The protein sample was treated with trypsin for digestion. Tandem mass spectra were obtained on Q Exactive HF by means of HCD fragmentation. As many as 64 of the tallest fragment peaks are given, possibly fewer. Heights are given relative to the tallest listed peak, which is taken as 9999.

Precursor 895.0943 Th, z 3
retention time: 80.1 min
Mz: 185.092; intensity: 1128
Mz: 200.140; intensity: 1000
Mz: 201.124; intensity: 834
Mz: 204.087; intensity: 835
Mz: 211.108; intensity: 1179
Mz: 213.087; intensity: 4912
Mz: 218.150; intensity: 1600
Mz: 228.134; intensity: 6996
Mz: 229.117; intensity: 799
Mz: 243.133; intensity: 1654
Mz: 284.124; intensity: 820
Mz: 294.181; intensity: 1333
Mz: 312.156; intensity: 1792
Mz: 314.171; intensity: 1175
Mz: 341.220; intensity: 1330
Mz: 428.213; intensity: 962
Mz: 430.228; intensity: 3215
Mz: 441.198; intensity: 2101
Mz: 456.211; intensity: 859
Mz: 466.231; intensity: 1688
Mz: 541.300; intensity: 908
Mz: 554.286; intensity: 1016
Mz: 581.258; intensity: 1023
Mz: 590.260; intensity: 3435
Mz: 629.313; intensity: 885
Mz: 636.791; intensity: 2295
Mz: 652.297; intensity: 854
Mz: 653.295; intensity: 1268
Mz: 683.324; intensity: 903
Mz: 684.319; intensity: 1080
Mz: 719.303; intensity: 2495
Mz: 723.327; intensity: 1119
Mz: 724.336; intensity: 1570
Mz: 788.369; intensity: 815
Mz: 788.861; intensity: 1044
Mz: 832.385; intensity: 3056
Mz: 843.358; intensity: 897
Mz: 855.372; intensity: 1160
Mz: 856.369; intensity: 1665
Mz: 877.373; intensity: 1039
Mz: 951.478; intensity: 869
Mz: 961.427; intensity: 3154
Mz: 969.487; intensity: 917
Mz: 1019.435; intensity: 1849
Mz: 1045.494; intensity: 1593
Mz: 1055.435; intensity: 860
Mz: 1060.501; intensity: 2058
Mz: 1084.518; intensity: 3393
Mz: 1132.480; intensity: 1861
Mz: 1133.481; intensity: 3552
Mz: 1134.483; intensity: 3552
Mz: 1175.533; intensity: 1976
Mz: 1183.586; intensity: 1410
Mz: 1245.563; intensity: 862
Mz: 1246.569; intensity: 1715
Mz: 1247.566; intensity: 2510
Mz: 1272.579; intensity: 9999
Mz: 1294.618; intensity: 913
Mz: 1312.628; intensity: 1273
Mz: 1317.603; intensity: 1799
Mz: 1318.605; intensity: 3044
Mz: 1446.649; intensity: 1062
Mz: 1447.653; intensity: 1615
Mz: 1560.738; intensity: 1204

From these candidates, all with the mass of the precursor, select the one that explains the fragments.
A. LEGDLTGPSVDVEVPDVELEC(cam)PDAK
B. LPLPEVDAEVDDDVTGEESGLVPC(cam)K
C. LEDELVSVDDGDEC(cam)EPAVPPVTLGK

Option A.

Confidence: 99%
Ions assigned: 200.140 y2-H2O, 201.124 y2-NH3, 218.150 y2, 243.133 b2, 284.124 int(PDA), 312.156 int(VPD), 314.171 int(VDV), 430.228 y4, 441.198 int(EVPD), 554.286 int(PDVEL), 590.260 y5, 629.313 b6, 636.791 y11^2+, 683.324 int(PDVELE), 719.303 y6, 832.385 y7, 951.478 b10-H2O, 961.427 y8, 969.487 b10, 1060.501 y9, 1084.518 b11, 1175.533 y10, 1183.586 b12, 1272.579 y11, 1294.618 b13-H2O, 1312.628 b13